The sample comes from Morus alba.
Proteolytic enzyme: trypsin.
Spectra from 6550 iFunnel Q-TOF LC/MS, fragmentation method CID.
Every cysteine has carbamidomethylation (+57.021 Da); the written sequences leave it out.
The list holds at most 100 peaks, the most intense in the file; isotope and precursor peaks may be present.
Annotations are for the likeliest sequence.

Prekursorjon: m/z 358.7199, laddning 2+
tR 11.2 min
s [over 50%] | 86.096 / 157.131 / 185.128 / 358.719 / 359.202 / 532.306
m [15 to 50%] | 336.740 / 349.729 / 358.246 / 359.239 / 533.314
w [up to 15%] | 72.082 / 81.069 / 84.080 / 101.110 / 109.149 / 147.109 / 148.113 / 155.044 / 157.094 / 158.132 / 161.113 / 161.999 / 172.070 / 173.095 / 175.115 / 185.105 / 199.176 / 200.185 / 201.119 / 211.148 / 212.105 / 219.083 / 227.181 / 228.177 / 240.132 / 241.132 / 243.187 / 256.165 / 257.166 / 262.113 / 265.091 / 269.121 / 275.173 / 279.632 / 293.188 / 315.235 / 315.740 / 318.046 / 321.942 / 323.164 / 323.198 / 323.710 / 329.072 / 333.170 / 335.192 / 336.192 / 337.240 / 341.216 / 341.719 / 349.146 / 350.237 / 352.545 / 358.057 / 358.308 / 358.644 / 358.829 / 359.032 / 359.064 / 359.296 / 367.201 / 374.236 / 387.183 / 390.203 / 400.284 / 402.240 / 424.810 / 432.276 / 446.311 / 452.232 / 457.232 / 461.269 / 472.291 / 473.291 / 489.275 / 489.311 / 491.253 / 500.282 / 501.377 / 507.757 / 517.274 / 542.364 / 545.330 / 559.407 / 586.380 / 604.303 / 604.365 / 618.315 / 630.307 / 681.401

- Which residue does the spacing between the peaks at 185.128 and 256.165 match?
  Subtraction gives 71.037, which matches the residue mass of alanine (A) (71.037).

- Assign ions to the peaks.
  147.109 y1 +K, 275.173 y2 +Q, 374.236 y3 +V, 461.269 y4 +S, 532.306 y5 +A, 323.198 y6++ +L, 185.128 b2 +AL, 256.165 b3 +A, 157.131 a2, 358.719 prec++, 72.082 Imm-V, 84.080 Imm-K-NH3, 86.096 Imm-L/I, 148.113 y1 13C, 533.314 y5 13C

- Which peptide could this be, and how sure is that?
  1. ALASVQK 85%

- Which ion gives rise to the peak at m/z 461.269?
  The signal at m/z 461.269 corresponds to y4, namely the last 4 residues (SVQK), charge 1+.

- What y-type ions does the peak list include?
  y1, y2, y3, y4, y5 and y6.

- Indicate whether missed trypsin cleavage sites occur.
  There are none.

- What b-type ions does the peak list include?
  b2 and b3.